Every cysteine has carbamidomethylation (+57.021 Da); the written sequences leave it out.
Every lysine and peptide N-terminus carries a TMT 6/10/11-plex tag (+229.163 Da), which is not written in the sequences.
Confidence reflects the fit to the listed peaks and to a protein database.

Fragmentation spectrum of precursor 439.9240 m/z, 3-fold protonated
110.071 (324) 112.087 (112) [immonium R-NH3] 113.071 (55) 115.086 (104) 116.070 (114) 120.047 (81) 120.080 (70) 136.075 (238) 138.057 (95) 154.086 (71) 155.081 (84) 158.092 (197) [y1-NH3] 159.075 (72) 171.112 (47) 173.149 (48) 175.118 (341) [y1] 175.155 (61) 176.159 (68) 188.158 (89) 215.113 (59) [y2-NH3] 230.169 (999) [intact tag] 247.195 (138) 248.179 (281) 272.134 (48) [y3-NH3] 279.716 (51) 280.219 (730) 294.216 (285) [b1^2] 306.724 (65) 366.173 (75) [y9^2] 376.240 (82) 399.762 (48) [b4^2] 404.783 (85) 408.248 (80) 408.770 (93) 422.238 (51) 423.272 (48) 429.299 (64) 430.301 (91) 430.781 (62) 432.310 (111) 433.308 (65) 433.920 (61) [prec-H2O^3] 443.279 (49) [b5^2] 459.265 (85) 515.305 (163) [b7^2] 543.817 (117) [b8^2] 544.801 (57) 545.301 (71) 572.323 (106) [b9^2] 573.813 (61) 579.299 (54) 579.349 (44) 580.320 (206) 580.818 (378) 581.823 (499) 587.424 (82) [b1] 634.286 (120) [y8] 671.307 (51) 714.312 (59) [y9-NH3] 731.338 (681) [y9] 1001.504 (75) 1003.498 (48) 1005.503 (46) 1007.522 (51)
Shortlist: {"KPGGSSGGGR": "99%"}
Modified residues: only the fixed ones
Elemental formula: C49[13C]8H98N16[15N]2O17
Precursor error: -4.9 ppm
Protein match: Solute carrier organic anion transporter family member 3A1 (Slco3a1, Q8R3L5)
Residues: 5-14
Taxon: Mus musculus

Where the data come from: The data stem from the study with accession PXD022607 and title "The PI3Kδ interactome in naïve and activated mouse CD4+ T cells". Sample species: Mus musculus. Experimental condition: material: CD4+ T cell blasts; extract: streptavidin affinity purification; mixed: p110δ-AviTag vs control pull-down, unstimulated vs TCR-stimulated. Digest: trypsin. How were the spectra acquired? On Q Exactive Plus, using HCD.